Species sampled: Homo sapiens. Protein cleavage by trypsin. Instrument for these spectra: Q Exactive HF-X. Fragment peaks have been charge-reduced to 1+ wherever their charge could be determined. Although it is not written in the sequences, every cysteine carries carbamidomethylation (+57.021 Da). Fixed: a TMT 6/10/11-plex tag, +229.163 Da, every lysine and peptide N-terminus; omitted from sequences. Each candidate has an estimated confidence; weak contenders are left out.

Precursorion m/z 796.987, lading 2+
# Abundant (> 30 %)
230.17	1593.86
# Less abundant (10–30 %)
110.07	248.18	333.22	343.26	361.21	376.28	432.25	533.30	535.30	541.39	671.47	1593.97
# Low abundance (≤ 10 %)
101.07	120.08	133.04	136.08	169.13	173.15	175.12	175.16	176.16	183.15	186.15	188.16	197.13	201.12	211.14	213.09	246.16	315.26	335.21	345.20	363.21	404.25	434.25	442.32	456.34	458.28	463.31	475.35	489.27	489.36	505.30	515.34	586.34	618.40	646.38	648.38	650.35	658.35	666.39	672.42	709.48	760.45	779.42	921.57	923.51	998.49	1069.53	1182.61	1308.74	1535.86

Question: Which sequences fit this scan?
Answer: LITDSYPVVK (confidence 99%)

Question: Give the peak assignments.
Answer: 136.08 -> imm(Y); 230.17 -> tag ion; 315.26 -> a1; 343.26 -> b1; 376.28 -> y1; 456.34 -> b2; 475.35 -> y2; 671.47 -> y4; 672.42 -> b4; 921.57 -> y6

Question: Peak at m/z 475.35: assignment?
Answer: m/z 475.35 is identified as y2, representing the last 2 residues (VK), charge 1+.

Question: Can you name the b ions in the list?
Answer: b1, b2 and b4.

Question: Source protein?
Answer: DNA polymerase delta subunit 4 (POLD4, Q9HCU8), residues 6 to 15.